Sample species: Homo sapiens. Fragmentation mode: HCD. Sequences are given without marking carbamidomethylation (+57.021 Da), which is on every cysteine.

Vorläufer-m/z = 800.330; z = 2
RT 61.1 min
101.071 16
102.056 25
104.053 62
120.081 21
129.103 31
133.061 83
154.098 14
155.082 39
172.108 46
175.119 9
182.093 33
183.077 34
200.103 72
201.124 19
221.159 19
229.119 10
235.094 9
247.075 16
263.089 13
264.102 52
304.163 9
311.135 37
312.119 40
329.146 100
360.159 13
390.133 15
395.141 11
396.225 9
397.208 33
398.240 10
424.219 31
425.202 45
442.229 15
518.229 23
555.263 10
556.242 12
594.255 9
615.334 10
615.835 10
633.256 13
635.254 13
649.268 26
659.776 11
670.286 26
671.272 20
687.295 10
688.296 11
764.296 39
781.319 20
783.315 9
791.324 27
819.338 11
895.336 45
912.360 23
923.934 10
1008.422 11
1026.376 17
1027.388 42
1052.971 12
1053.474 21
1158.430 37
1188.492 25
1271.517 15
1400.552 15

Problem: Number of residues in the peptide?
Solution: It has 13 residues.

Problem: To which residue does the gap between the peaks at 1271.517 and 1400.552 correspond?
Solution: The gap is 129.035, which matches glutamate (E), residue mass 129.043.

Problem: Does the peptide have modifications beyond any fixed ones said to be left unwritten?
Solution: Nope.

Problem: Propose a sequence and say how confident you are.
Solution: QAEIMDMKEEMMN
Posterior probability: 0.99

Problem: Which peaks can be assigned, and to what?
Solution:
y1	133.061
y2	264.102
y3	395.141
y6	781.319
y7	912.360
y8	1027.388
y9	1158.430
y10	1271.517
y11	1400.552
b2	200.103
b3	329.146
b4	442.229
b6	688.296
b7	819.338
y2-NH3	247.075
y6-NH3	764.296
y7-NH3	895.336
b2-H2O	182.093
b2-NH3	183.077
b3-H2O	311.135
b3-NH3	312.119
b4-H2O	424.219
b4-NH3	425.202
b5-H2O	555.263
b5-NH3	556.242
b6-H2O	670.286
b6-NH3	671.272
b10-NH3	1188.492
b10-H2O++	594.255
b11-H2O++	659.776
a1	101.071
a2	172.108
p-H2O++	791.324
int MM-CO	235.094
int MM	263.089
int IMD	360.159
int EEM	390.133
int MKEE	518.229
immonium E	102.056
immonium M	104.053

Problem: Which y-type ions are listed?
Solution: y1, y2, y3, y6, y7, y8, y9, y10 and y11.

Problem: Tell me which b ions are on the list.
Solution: b2, b3, b4, b6 and b7.

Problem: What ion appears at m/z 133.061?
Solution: The annotation at m/z 133.061 is y1, which stands for the last residue (N), charge 1+.